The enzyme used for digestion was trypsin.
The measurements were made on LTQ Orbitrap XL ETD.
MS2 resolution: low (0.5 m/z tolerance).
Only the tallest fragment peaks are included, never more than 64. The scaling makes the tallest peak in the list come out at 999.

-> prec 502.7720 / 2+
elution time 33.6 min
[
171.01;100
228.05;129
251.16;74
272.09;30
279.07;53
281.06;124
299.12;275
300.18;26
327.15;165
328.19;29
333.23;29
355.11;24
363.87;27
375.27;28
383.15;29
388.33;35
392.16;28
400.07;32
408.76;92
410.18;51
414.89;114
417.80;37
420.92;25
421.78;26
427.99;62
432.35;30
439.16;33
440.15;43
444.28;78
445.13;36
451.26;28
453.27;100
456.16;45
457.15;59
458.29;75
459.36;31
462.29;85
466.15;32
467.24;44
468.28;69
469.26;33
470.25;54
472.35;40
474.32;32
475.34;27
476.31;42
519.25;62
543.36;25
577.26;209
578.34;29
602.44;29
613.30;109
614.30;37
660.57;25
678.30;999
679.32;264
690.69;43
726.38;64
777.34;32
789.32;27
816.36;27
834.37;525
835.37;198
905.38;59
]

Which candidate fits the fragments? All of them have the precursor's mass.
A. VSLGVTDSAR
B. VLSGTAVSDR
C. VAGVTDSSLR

C, sequence VAGVTDSSLR. Series b and y, matched ions: 6 for A, 5 for B and 14 for C.

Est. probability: 99%
Matched peaks:
m/z 171.01: b(2)
m/z 228.05: b(3)
m/z 299.12: a(4)
m/z 327.15: b(4)
m/z 375.27: y(3)
m/z 408.76: y(8)-18^2
m/z 410.18: b(5)-18
m/z 453.27: y(9)^2
m/z 462.29: y(4)
m/z 543.36: b(6)
m/z 577.26: y(5)
m/z 578.34: y(5) isotope
m/z 678.30: y(6)
m/z 679.32: y(6) isotope
m/z 777.34: y(7)
m/z 816.36: y(8)-18
m/z 834.37: y(8)
m/z 835.37: y(8) isotope
m/z 905.38: y(9)